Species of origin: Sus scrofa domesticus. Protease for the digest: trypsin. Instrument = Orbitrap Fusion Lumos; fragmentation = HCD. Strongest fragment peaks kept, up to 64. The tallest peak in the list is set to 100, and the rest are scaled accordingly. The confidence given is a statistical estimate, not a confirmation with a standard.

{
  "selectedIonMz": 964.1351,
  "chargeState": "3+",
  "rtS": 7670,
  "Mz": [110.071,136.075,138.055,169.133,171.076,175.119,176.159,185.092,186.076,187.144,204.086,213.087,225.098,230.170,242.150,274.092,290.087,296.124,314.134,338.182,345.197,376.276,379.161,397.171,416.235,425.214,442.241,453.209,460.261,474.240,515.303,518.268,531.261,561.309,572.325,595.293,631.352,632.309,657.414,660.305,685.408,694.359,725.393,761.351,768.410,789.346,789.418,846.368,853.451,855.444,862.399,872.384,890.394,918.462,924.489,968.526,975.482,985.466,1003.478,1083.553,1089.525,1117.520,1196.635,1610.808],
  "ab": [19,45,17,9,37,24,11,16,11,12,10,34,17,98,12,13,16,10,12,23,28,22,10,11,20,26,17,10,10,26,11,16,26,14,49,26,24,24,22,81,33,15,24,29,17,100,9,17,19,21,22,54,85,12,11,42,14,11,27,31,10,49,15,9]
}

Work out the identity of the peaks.
789.346 -> b5 | 230.170 -> whole tag | 890.394 -> b6 | 660.305 -> b4 | 872.384 -> b6-H2O | 1117.520 -> b8 | 136.075 -> immonium Y | 968.526 -> y8 | 213.087 -> PD internal | 1083.553 -> y9 | 761.351 -> a5 | 345.197 -> b1 | 1003.478 -> b7 | 474.240 -> b2 | 531.261 -> b3 | 175.119 -> y1 | 631.352 -> y5 | 632.309 -> a4 | 338.182 -> LSH internal | 862.399 -> a6 | 855.444 -> y7 | 110.071 -> immonium H | 225.098 -> SH internal | 768.410 -> y6 | 185.092 -> PD-CO internal | 518.268 -> y4 | 1196.635 -> y10 | 975.482 -> a7 | 242.150 -> LQ internal | 314.134 -> PDT internal | 985.466 -> b7-H2O | 1089.525 -> a8 | 453.209 -> DLSH internal | 296.124 -> PDT-H2O internal | 1610.808 -> y14

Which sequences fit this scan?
{"[+229.1629]-DEGEETLNYPDTTIDLSHLQSQR": 0.99}

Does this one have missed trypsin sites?
None were missed.

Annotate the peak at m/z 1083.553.
m/z 1083.553, ion y9, the last 9 residues (DLSHLQSQR), charge 1+.

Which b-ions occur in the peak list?
b1, b2, b3, b4, b5, b6, b7 and b8.